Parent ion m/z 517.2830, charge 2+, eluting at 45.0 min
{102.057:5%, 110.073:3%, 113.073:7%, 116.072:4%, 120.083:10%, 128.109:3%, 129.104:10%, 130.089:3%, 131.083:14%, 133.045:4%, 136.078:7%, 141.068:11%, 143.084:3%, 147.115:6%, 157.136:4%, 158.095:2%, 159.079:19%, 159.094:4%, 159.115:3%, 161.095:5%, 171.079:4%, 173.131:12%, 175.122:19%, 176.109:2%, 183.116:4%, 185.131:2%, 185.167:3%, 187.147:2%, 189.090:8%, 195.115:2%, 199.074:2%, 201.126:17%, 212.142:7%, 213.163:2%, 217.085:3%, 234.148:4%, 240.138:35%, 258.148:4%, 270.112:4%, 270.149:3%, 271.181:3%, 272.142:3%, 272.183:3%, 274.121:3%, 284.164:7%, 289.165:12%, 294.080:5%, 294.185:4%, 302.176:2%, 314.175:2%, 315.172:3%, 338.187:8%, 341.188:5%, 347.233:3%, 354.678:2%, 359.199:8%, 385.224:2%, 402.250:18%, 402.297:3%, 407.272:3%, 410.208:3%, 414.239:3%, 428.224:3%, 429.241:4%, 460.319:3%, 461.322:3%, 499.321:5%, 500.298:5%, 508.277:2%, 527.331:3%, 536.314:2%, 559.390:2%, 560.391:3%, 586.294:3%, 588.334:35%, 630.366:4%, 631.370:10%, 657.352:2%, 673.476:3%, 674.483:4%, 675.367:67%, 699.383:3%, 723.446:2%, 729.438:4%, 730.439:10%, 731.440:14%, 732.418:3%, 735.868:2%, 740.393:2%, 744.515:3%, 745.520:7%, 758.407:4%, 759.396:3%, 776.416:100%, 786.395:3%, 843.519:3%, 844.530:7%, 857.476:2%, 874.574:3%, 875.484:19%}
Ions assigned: 776.42 = y6, 675.37 = y5, 588.33 = y4, 240.14 = b3-H2O, 175.12 = y1, 159.08 = b2, 875.48 = y7, 402.25 = y3, 201.13 = int(TV), 131.08 = a2, 289.17 = y2, 173.13 = int(TV-CO), 141.07 = b2-H2O, 189.09 = int(TS), 359.20 = b4, 338.19 = y5^2, 284.16 = int(TVT-H2O), 161.10 = int(TS-CO), 341.19 = b4-H2O, 258.15 = b3, 159.09 = Imm-W, 758.41 = y6-H2O, 429.24 = y7-H2O^2, 183.12 = int(TV-H2O), 171.08 = int(TS-H2O), 759.40 = y6-NH3, 272.14 = y2-NH3, 274.12 = int(SW), 428.22 = b5-H2O, 508.28 = prec-H2O^2, 857.48 = y7-H2O, 302.18 = int(TVT), 158.10 = y1-NH3, 657.35 = y5-H2O, 385.22 = y3-NH3
Peptide call: GTVTSWLNR (secure)
Mods: none
Calculated mass: 1032.5352 Da
Precursor mass error: +15.7 ppm
Intensity explained: 65%
Bond coverage: 7 of 8
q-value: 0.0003
Source protein: Putative lipoprotein (yerH, A0A1D2KNC1)
Protein positions: 108-116
Species: Brochothrix thermosphacta
Residues the ladder does not order: G1-T2

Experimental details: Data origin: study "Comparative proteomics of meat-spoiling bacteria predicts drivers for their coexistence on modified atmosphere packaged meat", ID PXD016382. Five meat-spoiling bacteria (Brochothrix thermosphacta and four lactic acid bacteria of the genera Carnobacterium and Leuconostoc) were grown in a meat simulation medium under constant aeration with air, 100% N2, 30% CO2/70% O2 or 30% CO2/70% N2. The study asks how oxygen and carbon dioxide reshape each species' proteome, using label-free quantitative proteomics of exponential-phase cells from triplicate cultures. The sample: material: bacterial cells; medium: meat simulation medium; time: exponential growth phase. Protease used: trypsin. Spectra were recorded on Q Exactive HF-X using HCD fragmentation.